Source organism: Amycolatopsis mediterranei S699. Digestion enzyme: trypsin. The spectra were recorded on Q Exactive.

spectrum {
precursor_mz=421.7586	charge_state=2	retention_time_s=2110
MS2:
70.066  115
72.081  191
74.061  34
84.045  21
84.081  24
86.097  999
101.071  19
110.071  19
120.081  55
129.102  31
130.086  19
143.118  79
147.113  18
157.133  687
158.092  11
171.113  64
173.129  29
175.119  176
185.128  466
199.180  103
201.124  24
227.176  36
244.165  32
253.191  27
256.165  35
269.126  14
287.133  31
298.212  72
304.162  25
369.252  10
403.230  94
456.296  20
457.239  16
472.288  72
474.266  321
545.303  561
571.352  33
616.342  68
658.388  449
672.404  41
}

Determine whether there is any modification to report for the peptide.
None to report.

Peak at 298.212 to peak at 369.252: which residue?
A gap of 71.040 fits alanine (A), residue mass 71.037.

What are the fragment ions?
175.119 is y_1 +R, 304.162 is y_2 +E, 403.230 is y_3 +V, 474.266 is y_4 +A, 545.303 is y_5 +A, 658.388 is y_6 +L, 185.128 is b_2 +AL, 298.212 is b_3 +L, 369.252 is b_4 +A, 158.092 is y_1-NH3, 287.133 is y_2-NH3, 457.239 is y_4-NH3, 157.133 is a_2, 143.118 is int AV-CO, 171.113 is int AV, 199.180 is int LL-CO, 227.176 is int LL, 256.165 is int LAA, 72.081 is imm(V), 84.045 is imm(E-H2O), 86.097 is imm(L/I)

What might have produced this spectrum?
ALLAAVER, probability 99%

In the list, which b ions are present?
b2, b3 and b4.

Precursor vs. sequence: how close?
Calc. m/z 421.7584, error +0.6 ppm.

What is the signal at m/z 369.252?
Identity of m/z 369.252: b_4 - the first 4 residues (ALLA), charge 1+.

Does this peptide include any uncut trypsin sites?
Missed cleavages: none.